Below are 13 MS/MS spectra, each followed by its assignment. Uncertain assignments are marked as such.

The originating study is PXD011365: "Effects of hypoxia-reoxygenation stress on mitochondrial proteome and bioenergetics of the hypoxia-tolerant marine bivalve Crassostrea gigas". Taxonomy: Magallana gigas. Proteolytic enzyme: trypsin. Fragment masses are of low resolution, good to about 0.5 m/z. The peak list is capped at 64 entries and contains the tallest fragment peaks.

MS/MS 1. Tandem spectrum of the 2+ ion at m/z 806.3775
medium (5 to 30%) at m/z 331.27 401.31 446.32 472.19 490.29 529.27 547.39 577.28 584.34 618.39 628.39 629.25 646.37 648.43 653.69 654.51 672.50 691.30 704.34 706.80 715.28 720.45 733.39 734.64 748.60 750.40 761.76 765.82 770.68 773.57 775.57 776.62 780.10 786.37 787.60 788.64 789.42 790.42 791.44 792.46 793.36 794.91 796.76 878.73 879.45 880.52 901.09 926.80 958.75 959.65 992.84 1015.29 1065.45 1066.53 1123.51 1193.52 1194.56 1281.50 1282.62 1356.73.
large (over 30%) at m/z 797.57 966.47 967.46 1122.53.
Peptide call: PGTYAGVSAC(+57.02)AMDIAK [very high]
Precursor error: -1.7 ppm
Share of listed intensity explained: 67%
Backbone bonds with an ion: 10 of 15
Order not fixed by the main ion series: P1-T3, A9-C10, I14-K16
Explained peaks: [(331.27, "y3"), (401.31, "b4-H2O"), (446.32, "y4"), (472.19, "b5-H2O"), (490.29, "b5"), (529.27, "b6-H2O"), (547.39, "b6"), (577.28, "y5"), (618.39, "a7"), (628.39, "b7-H2O"), (629.25, "b7-H2O 13C"), (646.37, "b7"), (648.43, "y6"), (715.28, "b8-H2O"), (733.39, "b8"), (786.37, "b9-H2O"), (790.42, "y7-H2O"), (791.44, "y7-H2O 13C"), (797.57, "precursor-H2O²⁺"), (879.45, "y8"), (880.52, "y8 13C"), (966.47, "y9"), (967.46, "y9 13C"), (1065.45, "y10"), (1066.53, "y10 13C"), (1122.53, "y11"), (1123.51, "y11 13C"), (1193.52, "y12"), (1194.56, "y12 13C"), (1281.50, "b13"), (1282.62, "b13 13C"), (1356.73, "y13")]

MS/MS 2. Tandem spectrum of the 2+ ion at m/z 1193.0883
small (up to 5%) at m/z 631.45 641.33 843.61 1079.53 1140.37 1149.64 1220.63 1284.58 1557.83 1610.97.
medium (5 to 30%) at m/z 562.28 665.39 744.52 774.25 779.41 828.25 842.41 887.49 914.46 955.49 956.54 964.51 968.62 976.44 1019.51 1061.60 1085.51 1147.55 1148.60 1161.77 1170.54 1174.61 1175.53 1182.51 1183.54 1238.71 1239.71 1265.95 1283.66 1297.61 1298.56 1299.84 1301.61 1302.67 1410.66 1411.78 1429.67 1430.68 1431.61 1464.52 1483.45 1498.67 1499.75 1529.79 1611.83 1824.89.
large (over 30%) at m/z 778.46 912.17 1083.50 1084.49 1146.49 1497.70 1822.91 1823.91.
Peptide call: VYDALPDISLDVPSAYTLM(+15.99)ER isolated at M+1 [very high]
Share of listed intensity explained: 56%
Backbone bonds with an ion: 10 of 20
Order not fixed by the main ion series: V1-Y2, D3-L5, P6-D7, P13-A15, T17-R21
Explained peaks: [(562.28, "b5"), (631.45, "a6"), (641.33, "b6-H2O"), (665.39, "y5"), (774.25, "b7"), (828.25, "y6"), (887.49, "b8"), (912.17, "y16²⁺"), (1061.60, "y19²⁺"), (1083.50, "y9"), (1084.49, "y9 13C"), (1174.61, "a11"), (1182.51, "y10"), (1283.66, "b12-H2O"), (1284.58, "b12-H2O 13C"), (1297.61, "y11"), (1298.56, "y11 13C"), (1301.61, "b12"), (1302.67, "b12 13C"), (1410.66, "y12"), (1411.78, "y12 13C"), (1497.70, "y13"), (1498.67, "y13 13C"), (1822.91, "y16"), (1823.91, "y16 13C")]

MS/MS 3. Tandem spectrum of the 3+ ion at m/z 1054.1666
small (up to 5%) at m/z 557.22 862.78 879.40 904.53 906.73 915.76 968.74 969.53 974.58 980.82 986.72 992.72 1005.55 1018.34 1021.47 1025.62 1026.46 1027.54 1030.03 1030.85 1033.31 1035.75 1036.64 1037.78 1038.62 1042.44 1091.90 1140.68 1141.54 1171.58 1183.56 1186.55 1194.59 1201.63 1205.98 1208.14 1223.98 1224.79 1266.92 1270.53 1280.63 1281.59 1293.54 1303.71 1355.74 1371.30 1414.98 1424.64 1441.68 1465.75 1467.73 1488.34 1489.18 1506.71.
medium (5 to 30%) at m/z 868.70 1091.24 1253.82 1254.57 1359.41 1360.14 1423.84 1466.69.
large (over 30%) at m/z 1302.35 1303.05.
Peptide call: AIEEN(+0.98)PPEVMIELFDYDKFGSNEFLGR [low]; alternatively AIEENPPEVMIELFDYDKFGSNEFLGR isolated at M+1 [very low]
Explained peaks, taking the likeliest candidate: [(868.70, "y22³⁺"), (1091.24, "y18²⁺"), (1140.68, "y19²⁺"), (1253.82, "y21²⁺"), (1302.35, "y22²⁺"), (1359.41, "y23²⁺"), (1423.84, "y24²⁺"), (1466.69, "b13"), (1467.73, "b13 13C")]

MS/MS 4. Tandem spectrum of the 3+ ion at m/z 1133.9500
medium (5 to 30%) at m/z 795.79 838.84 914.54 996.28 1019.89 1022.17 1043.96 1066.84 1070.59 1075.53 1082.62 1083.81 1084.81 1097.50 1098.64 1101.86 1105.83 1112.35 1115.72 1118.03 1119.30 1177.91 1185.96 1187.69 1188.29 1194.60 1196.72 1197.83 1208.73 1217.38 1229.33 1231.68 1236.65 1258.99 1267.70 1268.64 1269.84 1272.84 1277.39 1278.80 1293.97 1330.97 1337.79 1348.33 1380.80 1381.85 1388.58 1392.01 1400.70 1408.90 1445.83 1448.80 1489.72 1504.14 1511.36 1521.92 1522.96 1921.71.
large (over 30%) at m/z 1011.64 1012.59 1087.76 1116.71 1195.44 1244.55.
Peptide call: DIKEVAEFLYTVLSDPVVLANAPPVLIAC(+57.02)NK isolated at M+1 [high]
Share of listed intensity explained: 34%
Backbone bonds with an ion: 11 of 30
From protein: Signal recognition particle receptor subunit beta (CGI_10025132, K1R1C5)
Protein positions: 135-165
Order not fixed by the main ion series: D1-L9, T11-V12, L13-D15, P16-V18, P24-A28, C29-K31
Explained peaks: [(838.84, "y16²⁺"), (914.54, "y8"), (996.28, "y19²⁺"), (1011.64, "y9"), (1012.59, "y9 13C"), (1066.84, "b19²⁺"), (1082.62, "y10"), (1177.91, "y22²⁺"), (1194.60, "b22²⁺"), (1196.72, "y11"), (1208.73, "b10"), (1267.70, "y12"), (1268.64, "y12 13C"), (1380.80, "y13"), (1381.85, "y13 13C"), (1408.90, "b12"), (1489.72, "b28²⁺"), (1521.92, "b13 or y28²⁺")]

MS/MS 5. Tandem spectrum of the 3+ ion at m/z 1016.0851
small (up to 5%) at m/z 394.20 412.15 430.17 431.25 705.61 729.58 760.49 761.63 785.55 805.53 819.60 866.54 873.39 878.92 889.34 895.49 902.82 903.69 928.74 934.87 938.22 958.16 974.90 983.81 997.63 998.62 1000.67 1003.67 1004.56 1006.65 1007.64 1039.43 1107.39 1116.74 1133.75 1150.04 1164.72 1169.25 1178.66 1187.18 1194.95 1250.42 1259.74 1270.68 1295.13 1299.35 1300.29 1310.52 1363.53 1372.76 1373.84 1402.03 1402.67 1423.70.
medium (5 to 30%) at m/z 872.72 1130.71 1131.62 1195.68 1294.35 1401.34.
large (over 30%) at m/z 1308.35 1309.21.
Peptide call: none found

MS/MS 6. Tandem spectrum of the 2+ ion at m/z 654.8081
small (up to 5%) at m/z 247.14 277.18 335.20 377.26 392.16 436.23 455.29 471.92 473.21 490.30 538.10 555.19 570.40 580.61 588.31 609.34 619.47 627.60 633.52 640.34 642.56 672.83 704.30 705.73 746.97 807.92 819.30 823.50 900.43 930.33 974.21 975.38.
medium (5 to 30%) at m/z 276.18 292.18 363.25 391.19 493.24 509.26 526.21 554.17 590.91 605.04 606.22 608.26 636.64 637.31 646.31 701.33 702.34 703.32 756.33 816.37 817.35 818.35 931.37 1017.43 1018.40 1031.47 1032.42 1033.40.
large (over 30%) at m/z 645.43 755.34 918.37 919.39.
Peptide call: AGYVYFN(+0.98)GTTSK [very high]
Precursor error: -1.3 ppm
Share of listed intensity explained: 67%
Backbone bonds with an ion: 8 of 11
From protein: Sushi, von Willebrand factor type A, EGF and pentraxin domain-containing protein 1 (CGI_10005933, K1QDJ3)
Protein positions: 172-183
Order not fixed by the main ion series: A1-G2, T10-K12
Explained peaks: [(292.18, "b3"), (335.20, "y3"), (363.25, "a4"), (391.19, "b4"), (392.16, "b4 13C"), (436.23, "y4"), (493.24, "y5"), (509.26, "y9²⁺"), (526.21, "a5"), (554.17, "b5"), (555.19, "b5 13C"), (590.91, "y10²⁺"), (608.26, "y6"), (609.34, "y6 13C"), (645.43, "precursor-H2O²⁺"), (701.33, "b6"), (755.34, "y7"), (756.33, "y7 13C"), (816.37, "b7"), (900.43, "y8-H2O"), (918.37, "y8"), (919.39, "y8 13C"), (1017.43, "y9"), (1018.40, "y9 13C")]

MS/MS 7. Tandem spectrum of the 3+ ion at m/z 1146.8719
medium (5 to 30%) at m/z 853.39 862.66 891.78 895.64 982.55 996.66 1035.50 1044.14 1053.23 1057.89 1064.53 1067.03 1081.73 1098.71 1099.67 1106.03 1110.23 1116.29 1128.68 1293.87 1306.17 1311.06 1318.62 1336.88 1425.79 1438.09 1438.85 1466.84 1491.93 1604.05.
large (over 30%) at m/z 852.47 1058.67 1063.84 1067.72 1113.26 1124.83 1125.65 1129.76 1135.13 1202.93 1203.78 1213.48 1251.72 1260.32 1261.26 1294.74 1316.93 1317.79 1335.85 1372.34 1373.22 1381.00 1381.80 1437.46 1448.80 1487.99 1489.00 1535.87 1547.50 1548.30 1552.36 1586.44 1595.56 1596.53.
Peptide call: TFSGATLQIDGVDNQTGHEPGVDFVGSGTNFNR isolated at M+1 [very low]; alternatively TFSGATLQIDGVDN(+0.98)QTGHEPGVDFVGSGTNFNR [very low]; alternatively TFSGATLQIDGVDNQ(+0.98)TGHEPGVDFVGSGTNFNR [very low]; alternatively TFSGATLQ(+0.98)IDGVDNQTGHEPGVDFVGSGTNFNR [very low]
From protein: HSac2 domain-containing protein (CGI_10014127, K1PH90)
Protein positions: 19-51
Explained peaks, taking the likeliest candidate: [(852.47, "y8"), (895.64, "y17²⁺"), (1063.84, "b21²⁺ or y31³⁺"), (1067.03, "y20²⁺"), (1098.71, "y10"), (1099.67, "y10 13C"), (1113.26, "b22²⁺"), (1124.83, "y21²⁺"), (1202.93, "y23²⁺"), (1213.48, "y11"), (1260.32, "y24²⁺"), (1293.87, "b25²⁺"), (1316.93, "y25²⁺"), (1381.00, "y26²⁺"), (1437.46, "y27²⁺"), (1466.84, "y14"), (1487.99, "y28²⁺"), (1595.56, "y15 or y31²⁺")]

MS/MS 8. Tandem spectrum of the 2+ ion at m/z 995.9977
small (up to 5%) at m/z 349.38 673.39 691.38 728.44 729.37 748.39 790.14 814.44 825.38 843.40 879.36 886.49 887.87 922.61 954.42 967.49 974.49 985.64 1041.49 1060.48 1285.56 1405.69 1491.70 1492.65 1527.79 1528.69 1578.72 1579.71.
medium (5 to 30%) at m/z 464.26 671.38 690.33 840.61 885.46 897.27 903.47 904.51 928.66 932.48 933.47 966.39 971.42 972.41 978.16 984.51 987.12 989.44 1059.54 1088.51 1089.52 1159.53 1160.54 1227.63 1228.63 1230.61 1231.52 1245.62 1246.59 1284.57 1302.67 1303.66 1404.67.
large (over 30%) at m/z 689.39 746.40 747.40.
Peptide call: VVLTSSC(+71.04)AAVGWGPGADTTK [moderate]
Explained peaks: [(464.26, "y4"), (671.38, "y7-H2O"), (689.39, "y7"), (690.33, "y7 13C"), (728.44, "y8-H2O"), (746.40, "y8"), (747.40, "y8 13C"), (814.44, "b8-H2O"), (840.61, "y17²⁺"), (885.46, "b9-H2O"), (897.27, "y18²⁺"), (903.47, "b9"), (904.51, "b9 13C"), (932.48, "y9"), (933.47, "y9 13C"), (971.42, "y10-H2O"), (974.49, "a10"), (984.51, "b10-H2O"), (985.64, "b10-H2O 13C"), (987.12, "precursor-H2O²⁺"), (989.44, "y10"), (1041.49, "b11-H2O"), (1059.54, "b11"), (1060.48, "b11 13C"), (1088.51, "y11"), (1089.52, "y11 13C"), (1159.53, "y12"), (1160.54, "y12 13C"), (1227.63, "b12-H2O"), (1228.63, "b12-H2O 13C"), (1230.61, "y13"), (1231.52, "y13 13C"), (1245.62, "b12"), (1246.59, "b12 13C"), (1284.57, "b13-H2O"), (1285.56, "b13-H2O 13C"), (1302.67, "b13"), (1303.66, "b13 13C"), (1404.67, "y14"), (1405.69, "y14 13C"), (1491.70, "y15"), (1492.65, "y15 13C"), (1527.79, "b16"), (1528.69, "b16 13C"), (1578.72, "y16"), (1579.71, "y16 13C")]

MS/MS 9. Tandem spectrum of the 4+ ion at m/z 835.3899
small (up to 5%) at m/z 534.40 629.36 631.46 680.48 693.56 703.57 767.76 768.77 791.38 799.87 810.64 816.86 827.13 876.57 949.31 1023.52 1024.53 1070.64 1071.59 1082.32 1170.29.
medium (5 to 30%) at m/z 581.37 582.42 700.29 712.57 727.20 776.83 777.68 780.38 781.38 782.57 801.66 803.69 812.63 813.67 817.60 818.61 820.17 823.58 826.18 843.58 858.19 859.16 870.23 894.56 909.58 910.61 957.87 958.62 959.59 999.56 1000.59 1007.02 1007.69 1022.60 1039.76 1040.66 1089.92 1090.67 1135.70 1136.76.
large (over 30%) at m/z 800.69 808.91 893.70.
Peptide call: LDREWEGLC(+57.02)TYEADPSNTDIANDAANIRK isolated at M+1 [moderate]
Explained peaks: [(700.29, "b5"), (800.69, "y15²⁺"), (858.19, "y16²⁺"), (870.23, "b14²⁺"), (893.70, "y17²⁺"), (909.58, "b15-H2O²⁺"), (957.87, "y18²⁺"), (999.56, "b8"), (1000.59, "b8 13C"), (1039.76, "y19²⁺"), (1089.92, "y20²⁺")]

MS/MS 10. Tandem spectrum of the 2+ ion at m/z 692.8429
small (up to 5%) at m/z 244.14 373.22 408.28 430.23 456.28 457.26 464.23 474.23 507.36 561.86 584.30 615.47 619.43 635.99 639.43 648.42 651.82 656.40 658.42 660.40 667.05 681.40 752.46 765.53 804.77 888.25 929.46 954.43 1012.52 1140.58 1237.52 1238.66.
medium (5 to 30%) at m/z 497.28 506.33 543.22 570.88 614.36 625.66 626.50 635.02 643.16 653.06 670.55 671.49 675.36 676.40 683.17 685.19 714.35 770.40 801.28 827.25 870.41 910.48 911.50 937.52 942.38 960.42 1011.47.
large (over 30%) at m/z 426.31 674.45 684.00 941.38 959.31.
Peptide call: DQETPKAPSPADK isolated at M+1 [very high]
Share of listed intensity explained: 26%
Backbone bonds with an ion: 7 of 12
Order not fixed by the main ion series: P5-A7, P8-S9, P10-D12
Explained peaks: [(373.22, "b3"), (430.23, "y4"), (474.23, "b4"), (506.33, "y10²⁺"), (543.22, "a5"), (614.36, "y6"), (615.47, "y6 13C"), (635.02, "y12²⁺"), (681.40, "b6-H2O"), (683.17, "precursor-H2O²⁺"), (752.46, "b7-H2O"), (770.40, "b7"), (910.48, "y9"), (911.50, "y9 13C"), (937.52, "b9-NH3"), (954.43, "b9"), (1011.47, "y10"), (1012.52, "y10 13C"), (1140.58, "y11"), (1237.52, "b12"), (1238.66, "b12 13C")]

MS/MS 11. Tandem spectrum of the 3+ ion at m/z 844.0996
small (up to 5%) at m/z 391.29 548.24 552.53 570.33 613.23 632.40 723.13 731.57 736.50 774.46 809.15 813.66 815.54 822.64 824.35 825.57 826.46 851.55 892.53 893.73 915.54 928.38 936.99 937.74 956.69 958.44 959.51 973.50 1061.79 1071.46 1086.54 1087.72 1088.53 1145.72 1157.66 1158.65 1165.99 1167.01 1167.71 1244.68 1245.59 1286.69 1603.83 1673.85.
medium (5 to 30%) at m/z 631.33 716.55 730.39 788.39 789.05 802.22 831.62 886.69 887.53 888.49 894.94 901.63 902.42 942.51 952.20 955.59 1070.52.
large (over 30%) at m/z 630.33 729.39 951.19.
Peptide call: AKPYDGDLLLAEC(+71.04)DILVPAASER [moderate]
Explained peaks: [(391.29, "y3"), (630.33, "y6"), (631.33, "y6 13C"), (723.13, "y13²⁺"), (729.39, "y7"), (730.39, "y7 13C"), (788.39, "b14²⁺"), (901.63, "b16²⁺"), (951.19, "b17²⁺"), (973.50, "b9"), (1086.54, "b10"), (1157.66, "b11"), (1165.99, "y21²⁺"), (1244.68, "y11"), (1245.59, "y11 13C"), (1286.69, "b12")]

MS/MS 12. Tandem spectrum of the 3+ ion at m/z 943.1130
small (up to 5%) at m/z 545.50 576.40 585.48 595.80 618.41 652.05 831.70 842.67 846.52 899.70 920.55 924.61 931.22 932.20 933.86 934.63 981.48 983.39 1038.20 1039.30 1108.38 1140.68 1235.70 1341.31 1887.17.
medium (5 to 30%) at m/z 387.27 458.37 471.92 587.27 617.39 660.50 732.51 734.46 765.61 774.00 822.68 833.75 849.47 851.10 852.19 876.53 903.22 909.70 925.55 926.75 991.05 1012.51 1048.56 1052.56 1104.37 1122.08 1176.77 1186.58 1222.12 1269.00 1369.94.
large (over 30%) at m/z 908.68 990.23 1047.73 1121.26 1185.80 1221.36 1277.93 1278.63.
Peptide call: C(+57.02)ILAEFDYN(+0.98)GNPLETFPIDQGKER [moderate]; alternatively C(+57.02)ILAEFDYNGN(+0.98)PLETFPIDQGKER [very low]
Explained peaks, taking the likeliest candidate: [(387.27, "b3"), (458.37, "b4"), (471.92, "y8²⁺"), (545.50, "y9²⁺"), (587.27, "b5"), (595.80, "y10²⁺"), (617.39, "y5"), (618.41, "y5 13C"), (660.50, "y11²⁺ or y17³⁺"), (732.51, "y6"), (734.46, "b6"), (765.61, "y13²⁺"), (822.68, "y14²⁺"), (849.47, "b7"), (851.10, "y15²⁺"), (908.68, "y16²⁺"), (924.61, "y8-H2O"), (925.55, "y8-NH3"), (934.63, "b16-H2O²⁺"), (990.23, "y17²⁺"), (1012.51, "b8"), (1047.73, "y18²⁺"), (1121.26, "y19²⁺"), (1176.77, "y20-H2O²⁺"), (1185.80, "y20²⁺"), (1221.36, "y21²⁺"), (1277.93, "y22²⁺")]

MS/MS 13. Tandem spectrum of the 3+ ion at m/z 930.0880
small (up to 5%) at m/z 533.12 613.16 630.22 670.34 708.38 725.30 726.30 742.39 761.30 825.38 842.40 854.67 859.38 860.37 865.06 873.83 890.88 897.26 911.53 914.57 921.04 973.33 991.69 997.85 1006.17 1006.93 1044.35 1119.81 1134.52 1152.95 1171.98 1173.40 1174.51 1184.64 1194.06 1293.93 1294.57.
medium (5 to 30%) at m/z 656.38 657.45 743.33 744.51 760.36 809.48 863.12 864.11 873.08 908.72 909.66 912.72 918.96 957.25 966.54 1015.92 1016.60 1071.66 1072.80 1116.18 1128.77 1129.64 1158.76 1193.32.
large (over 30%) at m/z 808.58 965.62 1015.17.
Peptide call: SSDNENIVNAEPTEQEEDYHNIIK [high]
Precursor error: -1.8 ppm
Share of listed intensity explained: 57%
Backbone bonds with an ion: 7 of 23
From protein: Heat shock protein 75 kDa, mitochondrial (A0A8W8LBP7)
Protein positions: 67-90
Order not fixed by the main ion series: S1-E5, P12-K24
Explained peaks: [(533.12, "b5"), (630.22, "b6-NH3"), (743.33, "b7-NH3"), (744.51, "b7-NH3 13C"), (760.36, "b7"), (761.30, "b7 13C"), (808.58, "y13²⁺"), (842.40, "b8-NH3"), (859.38, "b8"), (873.08, "y14²⁺"), (908.72, "y15²⁺"), (965.62, "y16²⁺"), (973.33, "b9"), (1015.17, "y17²⁺"), (1016.60, "a10"), (1044.35, "b10"), (1071.66, "y18²⁺"), (1128.77, "y19²⁺"), (1173.40, "b11"), (1174.51, "b11 13C")]